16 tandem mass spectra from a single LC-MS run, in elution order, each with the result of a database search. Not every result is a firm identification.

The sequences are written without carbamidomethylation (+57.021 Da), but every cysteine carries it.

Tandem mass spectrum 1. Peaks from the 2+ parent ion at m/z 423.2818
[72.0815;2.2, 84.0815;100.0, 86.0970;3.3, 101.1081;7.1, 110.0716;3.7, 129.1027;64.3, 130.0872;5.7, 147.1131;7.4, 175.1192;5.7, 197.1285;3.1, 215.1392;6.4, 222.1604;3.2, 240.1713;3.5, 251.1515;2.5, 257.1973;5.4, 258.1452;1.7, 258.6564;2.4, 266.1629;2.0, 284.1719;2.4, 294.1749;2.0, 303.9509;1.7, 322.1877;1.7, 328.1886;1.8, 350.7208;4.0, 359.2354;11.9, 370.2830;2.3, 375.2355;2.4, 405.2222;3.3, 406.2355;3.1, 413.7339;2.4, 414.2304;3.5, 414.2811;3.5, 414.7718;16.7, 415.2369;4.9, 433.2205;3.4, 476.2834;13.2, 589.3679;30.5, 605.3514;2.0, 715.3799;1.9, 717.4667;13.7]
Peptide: KKLTSLR
ID confidence: very strong
Calculated mass: 844.5494 Da
Fragment ions:
* 175.1192 = y1
* 375.2355 = y3
* 476.2834 = y4
* 589.3679 = y5
* 717.4667 = y6
* 359.2354 = y6++
* 257.1973 = b2
* 370.2830 = b3
* 350.7208 = y6-NH3++
* 240.1713 = b2-NH3
* 101.1081 = a1
* 414.2811 = parent-H2O++
* 414.7718 = parent-NH3++
* 84.0815 = imm. K-NH3
* 86.0970 = imm. L/I

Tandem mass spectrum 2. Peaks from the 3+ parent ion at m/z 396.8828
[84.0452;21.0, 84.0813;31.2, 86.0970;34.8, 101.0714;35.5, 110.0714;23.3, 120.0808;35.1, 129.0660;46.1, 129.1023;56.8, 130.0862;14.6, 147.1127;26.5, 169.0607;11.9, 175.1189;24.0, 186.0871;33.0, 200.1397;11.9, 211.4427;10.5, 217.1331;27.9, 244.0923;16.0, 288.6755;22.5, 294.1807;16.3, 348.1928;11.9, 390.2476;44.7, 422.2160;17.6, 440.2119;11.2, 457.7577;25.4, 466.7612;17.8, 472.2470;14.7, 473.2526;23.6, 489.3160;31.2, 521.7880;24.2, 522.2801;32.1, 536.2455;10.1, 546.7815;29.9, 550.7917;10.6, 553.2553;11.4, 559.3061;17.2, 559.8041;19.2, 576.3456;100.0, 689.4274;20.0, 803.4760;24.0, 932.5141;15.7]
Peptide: AGQENISVSKR
ID confidence: very strong
Calculated mass: 1187.6258 Da
Fragment ions:
* 175.1189 = y1
* 390.2476 = y3
* 489.3160 = y4
* 576.3456 = y5
* 288.6755 = y5++
* 689.4274 = y6
* 803.4760 = y7
* 932.5141 = y8
* 466.7612 = y8++
* 559.3061 = y10++
* 129.0660 = b2
* 457.7577 = y8-H2O++
* 521.7880 = y9-H2O++
* 522.2801 = y9-NH3++
* 550.7917 = y10-NH3++
* 101.0714 = a2
* 186.0871 = internal-GQ
* 244.0923 = internal-EN
* 84.0452 = imm. E-H2O
* 84.0813 = imm. K-NH3
* 86.0970 = imm. L/I
* 559.8041 = y10++ 13C

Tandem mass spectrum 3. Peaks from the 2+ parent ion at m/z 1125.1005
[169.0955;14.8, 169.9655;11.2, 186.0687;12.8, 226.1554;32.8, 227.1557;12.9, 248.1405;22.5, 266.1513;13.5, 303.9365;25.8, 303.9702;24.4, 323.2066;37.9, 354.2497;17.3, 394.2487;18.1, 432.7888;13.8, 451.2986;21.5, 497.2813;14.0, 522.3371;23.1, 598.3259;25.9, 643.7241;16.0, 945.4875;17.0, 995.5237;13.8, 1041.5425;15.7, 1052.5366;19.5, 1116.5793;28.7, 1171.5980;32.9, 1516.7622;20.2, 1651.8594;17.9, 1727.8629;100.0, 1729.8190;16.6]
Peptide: APPKKPDSKEPVVYDTHVNK
ID confidence: strong
Calculated mass: 2248.1852 Da
Fragment ions:
* 497.2813 = y4
* 598.3259 = y5
* 1171.5980 = y10
* 1727.8629 = y15
* 169.0955 = b2
* 266.1513 = b3
* 394.2487 = b4
* 522.3371 = b5
* 1651.8594 = b15
* 945.4875 = b17++
* 248.1405 = b3-H2O
* 1116.5793 = parent-NH3++
* 226.1554 = internal-PK
* 323.2066 = internal-PPK
* 354.2497 = internal-PKK
* 451.2986 = internal-PPKK

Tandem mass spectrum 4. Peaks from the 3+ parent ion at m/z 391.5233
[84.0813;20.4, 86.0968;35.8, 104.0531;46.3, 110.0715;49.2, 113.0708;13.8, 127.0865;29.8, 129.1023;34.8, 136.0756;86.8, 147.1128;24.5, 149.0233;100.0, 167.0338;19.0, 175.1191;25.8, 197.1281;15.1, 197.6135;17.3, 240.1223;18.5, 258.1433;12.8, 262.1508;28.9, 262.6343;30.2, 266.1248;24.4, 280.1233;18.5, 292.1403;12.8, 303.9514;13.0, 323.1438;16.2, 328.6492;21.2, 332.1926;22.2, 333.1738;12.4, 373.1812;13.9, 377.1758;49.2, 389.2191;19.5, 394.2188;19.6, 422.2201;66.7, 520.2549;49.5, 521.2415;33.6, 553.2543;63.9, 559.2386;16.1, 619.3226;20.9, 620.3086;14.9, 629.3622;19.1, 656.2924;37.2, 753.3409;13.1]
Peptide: TGRHNSMNQK
ID confidence: strong
Calculated mass: 1171.5516 Da
Fragment ions:
* 147.1128 = y1
* 389.2191 = y3
* 520.2549 = y4
* 129.1023 = y1-H2O
* 258.1433 = y2-NH3
* 84.0813 = imm. K-NH3
* 104.0531 = imm. M
* 110.0715 = imm. H

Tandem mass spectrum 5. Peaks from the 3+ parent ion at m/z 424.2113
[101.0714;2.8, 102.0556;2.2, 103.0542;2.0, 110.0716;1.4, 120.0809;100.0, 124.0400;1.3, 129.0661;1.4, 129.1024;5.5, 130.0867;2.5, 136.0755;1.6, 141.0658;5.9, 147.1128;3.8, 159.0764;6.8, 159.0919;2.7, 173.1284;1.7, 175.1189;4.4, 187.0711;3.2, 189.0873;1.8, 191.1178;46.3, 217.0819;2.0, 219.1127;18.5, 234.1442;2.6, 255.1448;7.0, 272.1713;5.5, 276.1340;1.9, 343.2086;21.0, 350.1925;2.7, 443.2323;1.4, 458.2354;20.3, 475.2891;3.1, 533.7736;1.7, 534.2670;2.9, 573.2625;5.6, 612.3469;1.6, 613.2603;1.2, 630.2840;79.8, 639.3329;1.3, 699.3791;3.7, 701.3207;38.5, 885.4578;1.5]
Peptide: GEQAWSHAGISK
ID confidence: strong
Calculated mass: 1269.6102 Da
Fragment ions:
* 147.1128 = y1
* 234.1442 = y2
* 475.2891 = y5
* 612.3469 = y6
* 699.3791 = y7
* 350.1925 = y7++
* 885.4578 = y8
* 443.2323 = y8++
* 187.0711 = b2
* 129.1024 = y1-H2O
* 130.0867 = y1-NH3
* 533.7736 = y10-H2O++
* 534.2670 = y10-NH3++
* 159.0764 = a2
* 101.0714 = imm. Q
* 102.0556 = imm. E
* 110.0716 = imm. H
* 159.0919 = imm. W

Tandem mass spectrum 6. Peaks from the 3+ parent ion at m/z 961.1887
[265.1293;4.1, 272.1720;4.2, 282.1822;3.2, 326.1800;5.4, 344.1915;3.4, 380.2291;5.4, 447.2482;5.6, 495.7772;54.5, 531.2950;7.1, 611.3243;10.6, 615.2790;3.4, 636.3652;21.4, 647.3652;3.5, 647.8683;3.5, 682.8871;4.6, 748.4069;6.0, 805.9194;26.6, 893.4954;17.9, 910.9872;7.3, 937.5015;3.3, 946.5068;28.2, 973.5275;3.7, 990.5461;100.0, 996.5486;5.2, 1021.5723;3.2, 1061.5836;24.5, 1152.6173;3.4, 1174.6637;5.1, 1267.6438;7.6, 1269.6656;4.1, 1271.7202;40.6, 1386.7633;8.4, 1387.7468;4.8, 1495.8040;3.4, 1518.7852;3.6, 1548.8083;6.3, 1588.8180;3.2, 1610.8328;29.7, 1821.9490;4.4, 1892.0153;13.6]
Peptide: GTGKPSRPSKPTVAMDPIAPPGKPQNPR
ID confidence: strong
Calculated mass: 2880.5392 Da
Fragment ions:
* 272.1720 = y2
* 611.3243 = y5
* 893.4954 = y8
* 447.2482 = y8++
* 990.5461 = y9
* 495.7772 = y9++
* 1061.5836 = y10
* 531.2950 = y10++
* 1174.6637 = y11
* 1271.7202 = y12
* 636.3652 = y12++
* 1386.7633 = y13
* 1588.8180 = y15
* 344.1915 = b4
* 996.5486 = b10
* 647.3652 = b13++
* 682.8871 = b14++
* 1495.8040 = b15
* 748.4069 = b15++
* 1610.8328 = b16
* 805.9194 = b16++
* 910.9872 = b18++
* 1892.0153 = b19
* 946.5068 = b19++
* 973.5275 = y9-NH3
* 326.1800 = b4-H2O
* 937.5015 = b19-H2O++
* 282.1822 = internal-PIA
* 380.2291 = internal-PPGK
* 615.2790 = internal-PTVAMD
* 647.8683 = b13++ 13C

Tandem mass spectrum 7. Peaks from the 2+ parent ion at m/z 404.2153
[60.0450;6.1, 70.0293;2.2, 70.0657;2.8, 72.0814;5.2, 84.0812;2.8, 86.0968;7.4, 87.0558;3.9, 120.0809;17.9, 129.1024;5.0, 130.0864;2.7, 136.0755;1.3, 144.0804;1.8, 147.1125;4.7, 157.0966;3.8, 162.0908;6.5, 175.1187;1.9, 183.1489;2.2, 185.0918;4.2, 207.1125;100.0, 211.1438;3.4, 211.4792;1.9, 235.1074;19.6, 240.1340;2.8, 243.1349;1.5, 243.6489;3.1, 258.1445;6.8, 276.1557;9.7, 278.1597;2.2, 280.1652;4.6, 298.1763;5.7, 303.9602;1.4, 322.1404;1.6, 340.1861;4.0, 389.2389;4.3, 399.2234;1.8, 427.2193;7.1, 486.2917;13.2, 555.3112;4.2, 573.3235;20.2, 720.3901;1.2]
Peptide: SFSPLEK
ID confidence: very strong
Calculated mass: 806.4174 Da
Fragment ions:
* 147.1125 = y1
* 276.1557 = y2
* 389.2389 = y3
* 486.2917 = y4
* 243.6489 = y4++
* 573.3235 = y5
* 720.3901 = y6
* 235.1074 = b2
* 322.1404 = b3
* 129.1024 = y1-H2O
* 130.0864 = y1-NH3
* 258.1445 = y2-H2O
* 555.3112 = y5-H2O
* 278.1597 = y5-H2O++
* 60.0450 = a1
* 207.1125 = a2
* 157.0966 = internal-SP-CO
* 183.1489 = internal-PL-CO
* 185.0918 = internal-SP
* 211.1438 = internal-PL
* 243.1349 = internal-LE
* 280.1652 = internal-SPL-H2O
* 298.1763 = internal-SPL
* 340.1861 = internal-PLE
* 427.2193 = internal-SPLE
* 70.0657 = imm. P
* 84.0812 = imm. K-NH3
* 86.0968 = imm. L/I
* 120.0809 = imm. F

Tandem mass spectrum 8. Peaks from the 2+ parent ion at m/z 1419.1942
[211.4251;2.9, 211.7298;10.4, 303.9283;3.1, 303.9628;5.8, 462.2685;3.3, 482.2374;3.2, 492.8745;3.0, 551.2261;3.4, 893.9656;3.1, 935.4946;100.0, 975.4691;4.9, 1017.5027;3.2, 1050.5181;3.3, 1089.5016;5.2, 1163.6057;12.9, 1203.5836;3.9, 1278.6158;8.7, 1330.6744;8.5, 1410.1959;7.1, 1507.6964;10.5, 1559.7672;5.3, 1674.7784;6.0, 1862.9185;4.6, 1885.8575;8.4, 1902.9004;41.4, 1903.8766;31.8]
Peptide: HKTDLNHENLKGGDDLDPNYVLSSR
ID confidence: strong
Calculated mass: 2836.3740 Da
Fragment ions:
* 462.2685 = y4
* 935.4946 = y8
* 1050.5181 = y9
* 1163.6057 = y10
* 1278.6158 = y11
* 1507.6964 = y14
* 1862.9185 = y17
* 482.2374 = b4
* 975.4691 = b8
* 1089.5016 = b9
* 1330.6744 = b11
* 1559.7672 = b14
* 1674.7784 = b15
* 1902.9004 = b17
* 1885.8575 = b17-NH3
* 1410.1959 = parent-H2O++

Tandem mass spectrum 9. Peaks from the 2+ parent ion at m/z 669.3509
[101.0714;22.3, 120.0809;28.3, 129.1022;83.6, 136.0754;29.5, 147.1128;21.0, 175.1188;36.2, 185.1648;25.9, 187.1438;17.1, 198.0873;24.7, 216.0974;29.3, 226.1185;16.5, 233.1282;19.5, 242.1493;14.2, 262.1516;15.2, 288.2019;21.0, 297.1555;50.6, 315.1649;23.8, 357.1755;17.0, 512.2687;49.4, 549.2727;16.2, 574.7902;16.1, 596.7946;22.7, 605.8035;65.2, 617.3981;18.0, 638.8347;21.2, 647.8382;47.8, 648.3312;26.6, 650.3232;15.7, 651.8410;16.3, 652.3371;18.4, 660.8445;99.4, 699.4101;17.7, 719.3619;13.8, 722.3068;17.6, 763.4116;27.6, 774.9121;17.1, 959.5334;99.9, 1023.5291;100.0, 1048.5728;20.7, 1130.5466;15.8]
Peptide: QSVPYGM(ox)ATVIR
ID confidence: strong
Calculated mass: 1336.6809 Da
Fragment ions:
* 175.1188 = y1
* 288.2019 = y2
* 763.4116 = y7
* 1023.5291 = y9
* 512.2687 = y9++
* 216.0974 = b2
* 315.1649 = b3
* 699.4101 = y7-CH4SO
* 959.5334 = y9-CH4SO
* 198.0873 = b2-H2O
* 297.1555 = b3-H2O
* 101.0714 = a1
* 136.0754 = imm. Y

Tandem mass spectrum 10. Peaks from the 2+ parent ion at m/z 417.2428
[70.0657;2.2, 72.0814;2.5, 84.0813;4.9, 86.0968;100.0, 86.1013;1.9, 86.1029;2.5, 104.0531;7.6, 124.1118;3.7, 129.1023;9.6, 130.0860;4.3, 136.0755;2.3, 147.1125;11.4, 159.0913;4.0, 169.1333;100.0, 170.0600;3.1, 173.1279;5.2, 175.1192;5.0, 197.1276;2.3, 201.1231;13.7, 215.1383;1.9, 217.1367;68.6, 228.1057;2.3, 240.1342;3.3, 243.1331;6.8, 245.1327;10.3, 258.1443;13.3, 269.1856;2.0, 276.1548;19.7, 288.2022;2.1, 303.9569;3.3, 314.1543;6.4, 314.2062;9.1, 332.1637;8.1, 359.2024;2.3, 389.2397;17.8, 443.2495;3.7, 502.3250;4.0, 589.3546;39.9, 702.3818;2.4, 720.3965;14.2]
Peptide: LMSLLEK
ID confidence: very strong
Calculated mass: 832.4728 Da
Fragment ions:
* 147.1125 = y1
* 276.1548 = y2
* 389.2397 = y3
* 502.3250 = y4
* 589.3546 = y5
* 720.3965 = y6
* 245.1327 = b2
* 332.1637 = b3
* 129.1023 = y1-H2O
* 130.0860 = y1-NH3
* 258.1443 = y2-H2O
* 702.3818 = y6-H2O
* 314.1543 = b3-H2O
* 217.1367 = a2
* 173.1279 = internal-SL-CO
* 201.1231 = internal-SL
* 215.1383 = internal-LE-CO
* 243.1331 = internal-LE
* 314.2062 = internal-SLL
* 443.2495 = internal-SLLE
* 84.0813 = imm. K-NH3
* 86.0968 = imm. L/I
* 104.0531 = imm. M

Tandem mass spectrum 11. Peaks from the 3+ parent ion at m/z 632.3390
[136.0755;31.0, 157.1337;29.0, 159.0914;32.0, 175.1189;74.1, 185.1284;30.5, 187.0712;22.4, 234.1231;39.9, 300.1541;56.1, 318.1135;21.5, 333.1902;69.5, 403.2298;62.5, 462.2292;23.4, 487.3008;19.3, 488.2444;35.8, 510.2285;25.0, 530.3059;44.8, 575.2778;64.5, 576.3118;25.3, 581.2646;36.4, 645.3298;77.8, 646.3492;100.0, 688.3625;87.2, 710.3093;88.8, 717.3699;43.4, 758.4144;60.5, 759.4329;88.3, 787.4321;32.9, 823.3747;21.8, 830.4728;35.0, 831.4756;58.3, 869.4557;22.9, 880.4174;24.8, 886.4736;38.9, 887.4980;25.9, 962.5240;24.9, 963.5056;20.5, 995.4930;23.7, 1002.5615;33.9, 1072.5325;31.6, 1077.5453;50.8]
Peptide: MKTISAYAELVISPSER
ID confidence: strong
Calculated mass: 1893.9870 Da
Fragment ions:
* 175.1189 = y1
* 488.2444 = y4
* 575.2778 = y5
* 688.3625 = y6
* 787.4321 = y7
* 995.4930 = b9
* 136.0755 = imm. Y

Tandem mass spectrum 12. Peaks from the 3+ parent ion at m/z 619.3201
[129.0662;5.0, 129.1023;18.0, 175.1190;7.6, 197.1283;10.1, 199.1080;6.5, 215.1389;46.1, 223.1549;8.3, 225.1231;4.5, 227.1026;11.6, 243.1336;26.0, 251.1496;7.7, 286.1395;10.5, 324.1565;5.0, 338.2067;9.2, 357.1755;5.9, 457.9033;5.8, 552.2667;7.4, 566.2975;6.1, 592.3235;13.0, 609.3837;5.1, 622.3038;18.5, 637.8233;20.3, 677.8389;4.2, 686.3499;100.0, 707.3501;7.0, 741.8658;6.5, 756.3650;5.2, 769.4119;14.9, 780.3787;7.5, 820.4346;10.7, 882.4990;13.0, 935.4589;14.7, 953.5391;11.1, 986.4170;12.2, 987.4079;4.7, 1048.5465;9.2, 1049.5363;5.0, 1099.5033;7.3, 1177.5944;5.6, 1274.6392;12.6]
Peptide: EILEPPEIDLDASMRK
ID confidence: very strong
Calculated mass: 1854.9397 Da
Fragment ions:
* 592.3235 = y5
* 707.3501 = y6
* 820.4346 = y7
* 935.4589 = y8
* 1048.5465 = y9
* 1177.5944 = y10
* 1274.6392 = y11
* 637.8233 = y11++
* 686.3499 = y12++
* 243.1336 = b2
* 129.1023 = y1-H2O
* 677.8389 = y12-NH3++
* 741.8658 = y13-H2O++
* 225.1231 = b2-H2O
* 338.2067 = b3-H2O
* 215.1389 = a2
* 199.1080 = internal-EP-CO
* 227.1026 = internal-EP
* 324.1565 = internal-EPP
* 552.2667 = internal-PPEID

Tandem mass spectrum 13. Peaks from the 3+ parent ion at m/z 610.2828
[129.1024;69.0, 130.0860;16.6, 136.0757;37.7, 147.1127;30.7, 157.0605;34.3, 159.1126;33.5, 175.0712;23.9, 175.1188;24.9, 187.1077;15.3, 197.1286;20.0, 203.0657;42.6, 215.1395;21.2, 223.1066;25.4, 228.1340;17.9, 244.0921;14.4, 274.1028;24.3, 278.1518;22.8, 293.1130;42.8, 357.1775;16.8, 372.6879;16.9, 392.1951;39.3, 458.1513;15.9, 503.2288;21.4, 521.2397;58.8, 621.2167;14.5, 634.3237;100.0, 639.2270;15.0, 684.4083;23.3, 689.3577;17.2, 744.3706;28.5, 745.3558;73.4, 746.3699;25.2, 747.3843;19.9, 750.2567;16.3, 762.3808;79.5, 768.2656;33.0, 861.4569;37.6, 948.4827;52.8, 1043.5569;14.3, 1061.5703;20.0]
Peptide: SDSGEYELSVQIENMK
ID confidence: very strong
Calculated mass: 1827.8197 Da
Fragment ions:
* 147.1127 = y1
* 278.1518 = y2
* 392.1951 = y3
* 521.2397 = y4
* 634.3237 = y5
* 762.3808 = y6
* 861.4569 = y7
* 948.4827 = y8
* 1061.5703 = y9
* 203.0657 = b2
* 639.2270 = b6
* 768.2656 = b7
* 129.1024 = y1-H2O
* 130.0860 = y1-NH3
* 503.2288 = y4-H2O
* 744.3706 = y6-H2O
* 745.3558 = y6-NH3
* 372.6879 = y6-H2O++
* 1043.5569 = y9-H2O
* 458.1513 = b5-H2O
* 621.2167 = b6-H2O
* 750.2567 = b7-H2O
* 175.0712 = a2
* 159.1126 = internal-SV-CO
* 187.1077 = internal-SV
* 228.1340 = internal-VQ
* 244.0921 = internal-EN
* 274.1028 = internal-SGE
* 293.1130 = internal-EY
* 357.1775 = internal-IEN
* 136.0757 = imm. Y

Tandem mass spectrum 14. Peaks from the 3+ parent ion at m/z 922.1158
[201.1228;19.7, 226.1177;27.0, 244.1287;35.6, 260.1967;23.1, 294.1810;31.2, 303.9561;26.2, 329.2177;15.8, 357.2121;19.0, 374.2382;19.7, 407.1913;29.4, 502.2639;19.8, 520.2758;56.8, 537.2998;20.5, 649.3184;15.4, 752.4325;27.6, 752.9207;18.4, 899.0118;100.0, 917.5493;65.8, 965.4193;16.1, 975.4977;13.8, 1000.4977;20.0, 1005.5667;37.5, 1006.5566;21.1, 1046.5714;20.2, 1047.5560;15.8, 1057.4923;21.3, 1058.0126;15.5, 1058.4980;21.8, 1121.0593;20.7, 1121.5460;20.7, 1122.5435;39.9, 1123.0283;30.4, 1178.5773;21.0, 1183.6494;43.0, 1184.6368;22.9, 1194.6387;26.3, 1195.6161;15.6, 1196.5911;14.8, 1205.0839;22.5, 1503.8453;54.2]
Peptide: YDKIEDMAM(ox)MTHLHEPGVLYNLK
ID confidence: very weak
Other contenders: YDKIEDM(ox)AMMTHLHEPGVLYNLK (very weak); YDKIEDMAMM(ox)THLHEPGVLYNLK (very weak)
The peaks do not settle the modification site.
Fragment ions (best match):
* 260.1967 = y2
* 374.2382 = y3
* 537.2998 = y4
* 1058.4980 = y18++
* 1123.0283 = y19++
* 407.1913 = b3
* 520.2758 = b4
* 649.3184 = b5
* 357.2121 = y3-NH3
* 502.2639 = b4-H2O

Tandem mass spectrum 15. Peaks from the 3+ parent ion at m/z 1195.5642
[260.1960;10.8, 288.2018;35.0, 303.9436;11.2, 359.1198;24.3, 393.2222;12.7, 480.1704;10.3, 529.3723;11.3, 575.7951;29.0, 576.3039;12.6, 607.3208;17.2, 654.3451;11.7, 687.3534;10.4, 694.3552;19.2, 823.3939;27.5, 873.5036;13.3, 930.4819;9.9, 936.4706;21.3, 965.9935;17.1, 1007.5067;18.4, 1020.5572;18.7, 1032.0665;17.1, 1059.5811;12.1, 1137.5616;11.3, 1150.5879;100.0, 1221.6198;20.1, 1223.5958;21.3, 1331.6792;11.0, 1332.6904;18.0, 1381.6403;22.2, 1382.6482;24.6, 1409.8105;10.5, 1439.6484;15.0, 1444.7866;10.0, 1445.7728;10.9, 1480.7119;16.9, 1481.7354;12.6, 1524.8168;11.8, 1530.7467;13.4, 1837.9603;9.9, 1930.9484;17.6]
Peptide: TTLEELLEEDGEEKMAVDISESEAIESGFDIR
ID confidence: strong
Calculated mass: 3583.6611 Da
Fragment ions:
* 288.2018 = y2
* 607.3208 = y5
* 694.3552 = y6
* 823.3939 = y7
* 936.4706 = y8
* 1007.5067 = y9
* 1223.5958 = y11
* 1439.6484 = y13
* 687.3534 = b6
* 1381.6403 = b25++

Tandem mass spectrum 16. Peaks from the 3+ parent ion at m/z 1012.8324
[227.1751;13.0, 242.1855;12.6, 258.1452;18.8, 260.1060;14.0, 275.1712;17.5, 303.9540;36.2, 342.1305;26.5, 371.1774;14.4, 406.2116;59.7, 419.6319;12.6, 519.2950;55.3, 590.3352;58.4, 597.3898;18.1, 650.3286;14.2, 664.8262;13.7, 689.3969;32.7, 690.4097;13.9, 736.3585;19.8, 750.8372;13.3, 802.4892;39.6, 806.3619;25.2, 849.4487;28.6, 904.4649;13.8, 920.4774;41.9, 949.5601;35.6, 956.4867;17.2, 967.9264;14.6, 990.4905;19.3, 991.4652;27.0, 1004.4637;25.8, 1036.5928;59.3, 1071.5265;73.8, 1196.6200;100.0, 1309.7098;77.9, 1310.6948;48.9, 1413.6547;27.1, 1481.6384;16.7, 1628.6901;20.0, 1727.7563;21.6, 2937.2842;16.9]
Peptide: LKLLEEDDDPEDSEVICSFLVALMQK
ID confidence: very strong
Calculated mass: 3035.4719 Da
Fragment ions:
* 275.1712 = y2
* 406.2116 = y3
* 519.2950 = y4
* 590.3352 = y5
* 689.3969 = y6
* 802.4892 = y7
* 949.5601 = y8
* 1036.5928 = y9
* 1196.6200 = y10
* 1309.7098 = y11
* 242.1855 = b2
* 597.3898 = b5
* 956.4867 = b8
* 1071.5265 = b9
* 1628.6901 = b14
* 1727.7563 = b15
* 258.1452 = y2-NH3
* 1481.6384 = b13-H2O
* 806.3619 = b14-NH3++
* 227.1751 = internal-LL
* 260.1060 = internal-MQ
* 342.1305 = internal-DPE

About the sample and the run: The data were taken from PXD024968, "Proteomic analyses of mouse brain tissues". Sample source (organism): Mus musculus. The study examines brain proteome changes in a creatine transporter (Slc6a8) knockout mouse model of creatine transporter deficiency and the effect of intranasal dodecyl creatine ester treatment. Label-free proteomics was done on cortex, hippocampus, cerebellum, brain stem and muscle from wild-type, vehicle-treated knockout and treated knockout mice (8 per group). This run set holds vehicle-treated knockout and wild-type mice. Enzyme used for proteolysis: trypsin. Instrument: Q Exactive HF; fragmentation: HCD.